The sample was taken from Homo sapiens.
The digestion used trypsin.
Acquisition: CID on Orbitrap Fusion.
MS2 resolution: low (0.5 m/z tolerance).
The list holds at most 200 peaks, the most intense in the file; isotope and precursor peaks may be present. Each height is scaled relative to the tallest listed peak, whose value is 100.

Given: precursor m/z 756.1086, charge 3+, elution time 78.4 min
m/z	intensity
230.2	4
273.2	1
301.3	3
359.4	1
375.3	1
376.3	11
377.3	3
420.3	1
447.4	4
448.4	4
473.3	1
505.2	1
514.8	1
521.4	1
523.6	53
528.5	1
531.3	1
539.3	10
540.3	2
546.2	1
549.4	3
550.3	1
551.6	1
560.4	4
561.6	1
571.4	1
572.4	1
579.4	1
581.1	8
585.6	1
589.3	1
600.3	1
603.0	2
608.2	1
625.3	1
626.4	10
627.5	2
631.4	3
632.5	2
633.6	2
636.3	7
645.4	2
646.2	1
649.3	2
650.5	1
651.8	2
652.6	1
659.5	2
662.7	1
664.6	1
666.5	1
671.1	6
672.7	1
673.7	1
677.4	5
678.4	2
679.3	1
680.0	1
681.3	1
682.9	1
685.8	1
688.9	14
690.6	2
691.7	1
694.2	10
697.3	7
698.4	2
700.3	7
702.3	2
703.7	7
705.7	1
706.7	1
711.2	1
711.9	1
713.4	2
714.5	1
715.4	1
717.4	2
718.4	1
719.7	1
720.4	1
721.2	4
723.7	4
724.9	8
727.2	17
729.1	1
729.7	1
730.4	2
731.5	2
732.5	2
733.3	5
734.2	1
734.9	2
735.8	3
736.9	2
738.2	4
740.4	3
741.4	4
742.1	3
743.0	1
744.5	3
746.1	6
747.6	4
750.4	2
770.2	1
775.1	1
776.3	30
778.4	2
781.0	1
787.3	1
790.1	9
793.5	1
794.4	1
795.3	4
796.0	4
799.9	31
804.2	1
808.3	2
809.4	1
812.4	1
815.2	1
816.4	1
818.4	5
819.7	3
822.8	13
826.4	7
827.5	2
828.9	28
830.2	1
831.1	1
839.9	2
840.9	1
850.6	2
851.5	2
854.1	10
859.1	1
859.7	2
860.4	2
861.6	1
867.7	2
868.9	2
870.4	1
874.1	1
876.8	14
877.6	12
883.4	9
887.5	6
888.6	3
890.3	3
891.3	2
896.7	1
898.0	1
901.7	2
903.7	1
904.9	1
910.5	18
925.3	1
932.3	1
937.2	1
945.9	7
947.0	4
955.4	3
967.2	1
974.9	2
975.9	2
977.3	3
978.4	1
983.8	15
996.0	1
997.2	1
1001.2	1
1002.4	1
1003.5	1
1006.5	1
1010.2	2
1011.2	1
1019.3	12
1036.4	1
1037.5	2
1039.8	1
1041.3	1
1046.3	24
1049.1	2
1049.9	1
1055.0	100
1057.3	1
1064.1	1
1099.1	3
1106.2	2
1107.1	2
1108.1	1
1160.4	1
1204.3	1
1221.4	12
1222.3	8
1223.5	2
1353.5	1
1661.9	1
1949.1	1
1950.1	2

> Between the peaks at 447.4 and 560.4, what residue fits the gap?
The match is leucine or isoleucine (L/I): gap 113.0, residue mass 113.1.

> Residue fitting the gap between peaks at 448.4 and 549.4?
Gap: 101.0 | Match: threonine (T) | Residue mass: 101.0

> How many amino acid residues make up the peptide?
Residue count: 15.

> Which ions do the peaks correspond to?
376.3 -> y1 +K(tmt), 447.4 -> y2 +A, 560.4 -> y3 +L, 631.4 -> y4 +A, 523.6 -> y6^2 +K(tmt)G, 581.1 -> y7^2 +D, 645.4 -> y8^2 +E, 688.9 -> y9^2 +S, 746.1 -> y10^2 +N, 983.8 -> y14^2, 301.3 -> b1 +(tmt)-A, 448.4 -> b2 +F, 549.4 -> b3 +T, 677.4 -> b4 +Q, 776.3 -> b5 +V, 890.3 -> b6 +N, 977.3 -> b7 +S, 1221.4 -> b9 +ED, 790.1 -> b10^2 +K(tmt), 818.4 -> b11^2 +G, 854.1 -> b12^2 +A, 945.9 -> b14^2 +LA, 910.5 -> b13^2 or y13^2, 377.3 -> y1+i, 550.3 -> b3+i, 561.6 -> y3+i, 678.4 -> b4+i, 891.3 -> b6+i, 978.4 -> b7+i, 1222.3 -> b9+i

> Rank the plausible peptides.
(tmt)-AFTQVNSEDK(tmt)GALAK(tmt)
Probability correct: 0.99
Competing matches: nothing close

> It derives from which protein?
Large ribosomal subunit protein eL8 (RPL7A, P62424), residues 203 to 217.

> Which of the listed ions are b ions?
b1, b2, b3, b4, b5, b6, b7, b9, b10, b11, b12 and b14.